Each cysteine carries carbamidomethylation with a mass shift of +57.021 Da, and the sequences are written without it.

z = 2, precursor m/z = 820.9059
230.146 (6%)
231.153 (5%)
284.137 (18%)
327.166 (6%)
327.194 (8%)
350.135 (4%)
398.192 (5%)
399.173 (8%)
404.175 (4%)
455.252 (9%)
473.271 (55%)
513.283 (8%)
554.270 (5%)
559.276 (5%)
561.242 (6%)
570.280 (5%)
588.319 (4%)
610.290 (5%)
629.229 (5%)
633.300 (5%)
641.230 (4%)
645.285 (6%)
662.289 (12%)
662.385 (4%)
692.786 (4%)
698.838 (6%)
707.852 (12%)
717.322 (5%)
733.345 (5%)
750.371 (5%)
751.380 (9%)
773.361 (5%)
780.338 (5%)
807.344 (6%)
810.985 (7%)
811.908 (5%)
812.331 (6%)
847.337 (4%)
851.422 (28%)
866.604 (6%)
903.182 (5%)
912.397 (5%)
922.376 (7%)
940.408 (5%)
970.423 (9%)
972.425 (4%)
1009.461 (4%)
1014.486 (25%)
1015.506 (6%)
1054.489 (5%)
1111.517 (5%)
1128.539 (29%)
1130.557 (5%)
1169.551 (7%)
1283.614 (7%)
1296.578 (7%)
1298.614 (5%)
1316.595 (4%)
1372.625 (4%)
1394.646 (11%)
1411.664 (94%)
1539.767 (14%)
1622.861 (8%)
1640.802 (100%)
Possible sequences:
1. TKPWNYTYNPQTK (very strong, 99%)
PTMs: none
Elemental formula: C76H109N19O22
Calculated monoisotopic mass: 1639.7995 Da
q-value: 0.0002
Residues whose order the peaks leave open: P3-W4, Q11-K13
Marked peaks: 473.271 y4 | 750.371 y6 | 851.422 y7 | 1014.486 y8 | 1128.539 y9 | 1411.664 y11 | 1539.767 y12 | 230.146 b2 | 513.283 b4 | 1054.489 b8 | 633.300 b10^2 | 570.280 y5-NH3 | 733.345 y6-NH3 | 1111.517 y9-NH3 | 1296.578 y10-H2O | 1394.646 y11-NH3 | 610.290 b5-NH3 | 773.361 b6-NH3 | 811.908 parent-H2O^2 | 1640.802 parent | 284.137 PW internal | 327.166 PQT internal | 561.242 PWNY internal | 662.289 PWNYT internal

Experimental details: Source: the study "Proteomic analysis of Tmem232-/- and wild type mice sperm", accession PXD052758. Organism: Mus musculus. Sample details: material: sperm from caudal epididymis; time: 8 weeks old; multiplexed genotypes: Tmem232 knockout and wild type. Digestion enzyme: trypsin. Run on timsTOF Pro. Fragment peaks have been charge-reduced to 1+ wherever their charge could be determined.